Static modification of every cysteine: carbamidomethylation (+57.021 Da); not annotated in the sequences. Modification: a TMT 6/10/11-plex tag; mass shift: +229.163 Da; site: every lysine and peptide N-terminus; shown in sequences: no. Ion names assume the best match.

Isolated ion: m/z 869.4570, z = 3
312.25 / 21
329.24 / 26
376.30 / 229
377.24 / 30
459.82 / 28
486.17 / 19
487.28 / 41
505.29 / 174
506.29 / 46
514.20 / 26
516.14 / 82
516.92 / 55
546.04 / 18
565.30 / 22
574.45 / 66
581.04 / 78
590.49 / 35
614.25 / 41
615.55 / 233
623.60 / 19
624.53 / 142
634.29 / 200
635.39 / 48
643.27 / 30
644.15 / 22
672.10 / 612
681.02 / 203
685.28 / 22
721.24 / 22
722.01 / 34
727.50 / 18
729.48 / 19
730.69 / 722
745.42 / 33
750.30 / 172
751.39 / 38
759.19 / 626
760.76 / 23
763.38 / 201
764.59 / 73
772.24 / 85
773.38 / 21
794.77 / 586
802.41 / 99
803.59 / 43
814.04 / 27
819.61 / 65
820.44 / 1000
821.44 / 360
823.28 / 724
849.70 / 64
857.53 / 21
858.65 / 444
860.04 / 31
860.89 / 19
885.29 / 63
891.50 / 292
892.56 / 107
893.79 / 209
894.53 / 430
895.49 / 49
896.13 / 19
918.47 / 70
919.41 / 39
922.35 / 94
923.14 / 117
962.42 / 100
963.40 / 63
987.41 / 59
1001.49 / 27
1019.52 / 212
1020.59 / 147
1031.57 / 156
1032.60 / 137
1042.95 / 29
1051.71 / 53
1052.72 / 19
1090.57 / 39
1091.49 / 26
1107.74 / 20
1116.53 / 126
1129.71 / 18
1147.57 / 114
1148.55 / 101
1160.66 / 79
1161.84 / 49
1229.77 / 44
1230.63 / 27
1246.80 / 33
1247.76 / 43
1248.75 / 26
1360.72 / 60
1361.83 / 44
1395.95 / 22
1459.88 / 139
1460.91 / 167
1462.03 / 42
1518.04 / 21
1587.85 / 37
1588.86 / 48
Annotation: 376.30 y1 +K, 505.29 y2 +E, 634.29 y3 +E, 763.38 y4 +E, 820.44 y5 +G, 891.50 y6 +A, 962.42 y7 +A, 1019.52 y8 +G, 1090.57 y9 +A, 1147.57 y10 +G, 574.45 y10(2+), 329.24 b1 +V, 590.49 b3 +NF, 750.30 b4 +C, 918.47 b6 +PA, 1031.57 b7 +I, 1160.66 b8 +E, 1247.76 b9 +S, 1360.72 b10 +L, 681.02 b10(2+), 1459.88 b11 +V, 730.69 b11(2+), 759.19 b12(2+) +G, 1587.85 b13 +A, 794.77 b13(2+), 823.28 b14(2+) +G, 858.65 b15(2+) +A, 893.79 b16(2+) +A, 922.35 b17(2+) +G, 1051.71 b19(2+) +EE, 1116.53 b20(2+) +E, 487.28 y2-H2O, 745.42 y4-H2O, 802.41 y5-H2O, 1001.49 y8-H2O, 672.10 b10-H2O(2+), 377.24 y1+i, 506.29 y2+i, 635.39 y3+i, 751.39 b4+i, 803.59 y5-H2O+i, 821.44 y5+i, 892.56 y6+i, 919.41 b6+i, 963.40 y7+i, 1020.59 y8+i, 1091.49 y9+i, 1148.55 y10+i, 1161.84 b8+i, 1248.75 b9+i, 1361.83 b10+i
What it could be: {"VNFCPAIESLVGAGAAGEEEK": "99%"}
Chemical formula: C108[13C]8H186N26[15N]2O37S; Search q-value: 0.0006; Taxon: Paratrimastix pyriformis; Stretches of unproven order: N2-F3, P5-A6

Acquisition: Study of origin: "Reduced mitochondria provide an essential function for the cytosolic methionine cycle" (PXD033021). This sample is of Paratrimastix pyriformis origin. The sample: material: cells; tmt channels: differential centrifugation subcellular fractions (LOPIT). The proteins were cleaved with trypsin. Fragment spectra were generated by CID and measured on Orbitrap Fusion. Fragment masses are of low resolution, good to about 0.5 m/z.